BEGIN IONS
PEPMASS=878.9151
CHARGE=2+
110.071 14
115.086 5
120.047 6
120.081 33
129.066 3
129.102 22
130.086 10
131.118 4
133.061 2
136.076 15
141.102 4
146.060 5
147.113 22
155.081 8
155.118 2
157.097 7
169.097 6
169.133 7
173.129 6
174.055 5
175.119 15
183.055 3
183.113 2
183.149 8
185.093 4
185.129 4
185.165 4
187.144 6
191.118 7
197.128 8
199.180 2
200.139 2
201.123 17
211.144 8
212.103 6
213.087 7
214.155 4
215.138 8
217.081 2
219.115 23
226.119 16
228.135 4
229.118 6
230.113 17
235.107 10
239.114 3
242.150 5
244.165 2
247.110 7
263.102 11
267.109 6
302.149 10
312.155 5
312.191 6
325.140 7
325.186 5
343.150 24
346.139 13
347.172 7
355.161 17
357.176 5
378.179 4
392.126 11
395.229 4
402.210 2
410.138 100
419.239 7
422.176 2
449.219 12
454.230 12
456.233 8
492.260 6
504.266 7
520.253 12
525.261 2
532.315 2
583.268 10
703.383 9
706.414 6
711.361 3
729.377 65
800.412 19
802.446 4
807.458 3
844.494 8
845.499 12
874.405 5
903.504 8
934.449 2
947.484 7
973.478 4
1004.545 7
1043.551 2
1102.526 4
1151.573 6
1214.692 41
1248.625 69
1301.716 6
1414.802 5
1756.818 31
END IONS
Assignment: DFM(+15.99)VPGFFAPQEVEK [0.99]
Modifications: oxidation on M3 | Precursor error: -1.2 ppm | Intensity explained: 50% | Cleavages seen: 9 of 14 | Precursor neutral mass: 1755.816 Da
Explained peaks: imm. F 120.081, y1-H2O 129.102, y1-NH3 130.086, y1 147.113, a2 235.107, b2 263.102, int(PGF) 302.149, b3-CH4SO 346.139, int(PQE) 355.161, int(QEV) 357.176, b3-H2O 392.126, b3 410.138, int(PGFF) 449.219, int(PQEV) 454.230, y4 504.266, int(PGFFA) 520.253, int(PQEVE) 583.268, y6-H2O 711.361, y6 729.377, y7 800.412, y8 947.484, y10 1151.573, y11 1248.625, precursor 1756.818

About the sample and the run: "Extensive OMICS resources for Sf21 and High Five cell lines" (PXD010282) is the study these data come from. Species listed for the study: Spodoptera frugiperda and Trichoplusia ni. Sample conditions: strain: Sf21; material: cells; extract: tryptic peptides, high pH reversed-phase prefractionated; method: MaxQuant Andromeda peak list, HCD FTMS. Peptides were generated by digestion with trypsin. The software merged each recognised isotope cluster into one peak at charge 1.